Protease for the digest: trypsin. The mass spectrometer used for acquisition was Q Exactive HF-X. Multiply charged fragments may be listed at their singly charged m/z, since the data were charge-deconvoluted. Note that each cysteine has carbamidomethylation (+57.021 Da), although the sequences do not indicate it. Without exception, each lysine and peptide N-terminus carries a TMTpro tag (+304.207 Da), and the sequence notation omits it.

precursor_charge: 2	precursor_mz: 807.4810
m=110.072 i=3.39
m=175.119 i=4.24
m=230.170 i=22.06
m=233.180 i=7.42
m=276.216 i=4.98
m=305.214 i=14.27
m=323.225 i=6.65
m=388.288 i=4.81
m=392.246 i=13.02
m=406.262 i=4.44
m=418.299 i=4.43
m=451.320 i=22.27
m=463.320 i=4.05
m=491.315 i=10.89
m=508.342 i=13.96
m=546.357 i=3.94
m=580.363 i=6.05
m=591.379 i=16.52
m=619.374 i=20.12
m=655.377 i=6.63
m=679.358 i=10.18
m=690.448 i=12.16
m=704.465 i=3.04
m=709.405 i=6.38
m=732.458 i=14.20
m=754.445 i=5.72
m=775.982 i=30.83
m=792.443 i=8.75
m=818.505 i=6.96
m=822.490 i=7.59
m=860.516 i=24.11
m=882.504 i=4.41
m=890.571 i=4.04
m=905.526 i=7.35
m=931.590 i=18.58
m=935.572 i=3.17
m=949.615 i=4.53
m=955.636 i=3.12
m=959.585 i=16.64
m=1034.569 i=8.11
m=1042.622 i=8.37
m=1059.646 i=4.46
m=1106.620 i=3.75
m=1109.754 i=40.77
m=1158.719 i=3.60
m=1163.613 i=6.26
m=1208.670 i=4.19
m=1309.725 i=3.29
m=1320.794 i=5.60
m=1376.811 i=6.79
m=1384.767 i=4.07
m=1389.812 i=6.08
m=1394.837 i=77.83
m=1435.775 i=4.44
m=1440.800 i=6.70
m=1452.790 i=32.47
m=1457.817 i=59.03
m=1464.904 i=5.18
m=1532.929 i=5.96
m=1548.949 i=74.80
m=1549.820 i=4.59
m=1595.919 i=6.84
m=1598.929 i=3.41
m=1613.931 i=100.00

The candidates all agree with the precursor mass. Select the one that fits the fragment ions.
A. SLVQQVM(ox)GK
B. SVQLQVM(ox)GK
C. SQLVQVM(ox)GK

Answer: B

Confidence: 0.99
Ions assigned: 305.214 is cleaved tag; 392.246 is b1; 451.320 is y1; 463.320 is a2; 491.315 is b2; 508.342 is y2; 591.379 is a3; 619.374 is b3; 655.377 is y3; 690.448 is y4-64; 704.465 is a4; 732.458 is b4; 754.445 is y4; 818.505 is y5-64; 860.516 is b5; 882.504 is y5; 931.590 is a6; 959.585 is b6; 1042.622 is b7-64; 1059.646 is y7-64; 1106.620 is b7; 1158.719 is y8-64